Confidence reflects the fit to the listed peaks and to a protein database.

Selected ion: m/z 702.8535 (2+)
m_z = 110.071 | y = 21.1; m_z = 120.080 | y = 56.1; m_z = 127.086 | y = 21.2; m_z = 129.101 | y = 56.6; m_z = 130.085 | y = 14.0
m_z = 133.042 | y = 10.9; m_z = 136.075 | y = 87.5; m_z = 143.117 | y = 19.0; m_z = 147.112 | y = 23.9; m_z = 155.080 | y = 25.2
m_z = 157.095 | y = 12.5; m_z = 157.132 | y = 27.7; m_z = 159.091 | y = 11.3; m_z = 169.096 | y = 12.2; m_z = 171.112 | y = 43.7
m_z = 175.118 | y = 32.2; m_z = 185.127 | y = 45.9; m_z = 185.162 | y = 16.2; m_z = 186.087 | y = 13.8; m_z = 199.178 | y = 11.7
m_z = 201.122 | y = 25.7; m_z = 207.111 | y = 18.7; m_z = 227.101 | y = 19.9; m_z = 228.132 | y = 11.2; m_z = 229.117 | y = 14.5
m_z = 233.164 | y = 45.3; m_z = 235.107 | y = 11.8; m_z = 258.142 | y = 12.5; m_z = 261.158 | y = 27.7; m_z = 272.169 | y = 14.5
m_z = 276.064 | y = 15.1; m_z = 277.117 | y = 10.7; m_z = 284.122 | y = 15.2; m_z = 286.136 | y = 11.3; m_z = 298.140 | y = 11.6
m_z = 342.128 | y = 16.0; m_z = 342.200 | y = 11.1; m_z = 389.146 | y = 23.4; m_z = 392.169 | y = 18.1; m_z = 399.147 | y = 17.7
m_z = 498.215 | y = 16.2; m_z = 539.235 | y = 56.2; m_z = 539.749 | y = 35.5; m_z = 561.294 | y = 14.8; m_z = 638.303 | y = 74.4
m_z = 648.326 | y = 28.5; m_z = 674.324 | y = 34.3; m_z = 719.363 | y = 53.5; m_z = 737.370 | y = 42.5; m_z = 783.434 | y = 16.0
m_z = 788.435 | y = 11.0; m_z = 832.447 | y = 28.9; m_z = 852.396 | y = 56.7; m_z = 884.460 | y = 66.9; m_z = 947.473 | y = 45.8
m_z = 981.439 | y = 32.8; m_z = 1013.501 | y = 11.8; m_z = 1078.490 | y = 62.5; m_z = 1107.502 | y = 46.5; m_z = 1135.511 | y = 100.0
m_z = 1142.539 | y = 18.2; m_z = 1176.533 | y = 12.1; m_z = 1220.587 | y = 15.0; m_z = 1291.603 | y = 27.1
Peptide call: IGVGPEDVVFC(cam)GR - firm, 99%
Modified residues: carbamidomethylation on C11
Mass error: +4.1 ppm
Bonds covered: 11 of 12
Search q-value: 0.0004
Residues the ladder does not order: C11-G12
Ions assigned: 120.080 imm. F; 133.042 imm. C(cam); 143.117 a2; 171.112 b2; 175.118 y1; 284.122 internal-GPE; 342.128 internal-PED; 392.169 y3; 399.147 internal-GPED; 539.235 y4; 539.749 y9++; 638.303 y5; 737.370 y6; 852.396 y7; 981.439 y8; 1078.490 y9; 1135.511 y10; 1291.603 y12

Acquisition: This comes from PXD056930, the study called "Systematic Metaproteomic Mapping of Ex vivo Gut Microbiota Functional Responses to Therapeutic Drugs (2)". The study tests how 312 therapeutic compounds affect the metaproteomes of six ex vivo cultured human gut microbiota, looking at functional redundancy and antimicrobial resistance proteins. This deposit holds two label-free runs from the drug-screen plates. Recorded for this sample: organism: human gut metagenome; material: feces (ex vivo cultured gut microbiota). The digesting enzyme was trypsin. How were the spectra acquired? On Orbitrap Exploris 480, using HCD.